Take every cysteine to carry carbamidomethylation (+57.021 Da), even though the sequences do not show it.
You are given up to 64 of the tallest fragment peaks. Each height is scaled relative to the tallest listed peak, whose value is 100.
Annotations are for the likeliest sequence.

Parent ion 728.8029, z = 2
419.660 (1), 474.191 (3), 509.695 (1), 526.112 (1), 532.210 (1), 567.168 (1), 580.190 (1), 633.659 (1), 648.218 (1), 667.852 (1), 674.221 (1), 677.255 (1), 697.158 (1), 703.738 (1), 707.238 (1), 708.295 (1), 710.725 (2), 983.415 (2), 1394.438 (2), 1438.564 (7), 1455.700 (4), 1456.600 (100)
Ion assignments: 983.42 = y8; 474.19 = b4; 419.66 = b7++; 674.22 = b6-NH3; 1456.60 = p
Assignment: RDSDGCFMQQGR (prob. 0.60)
Neutral mass: 1455.591 Da

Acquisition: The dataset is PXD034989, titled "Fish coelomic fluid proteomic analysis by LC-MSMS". The protease used was trypsin. Instrument used: timsTOF Pro.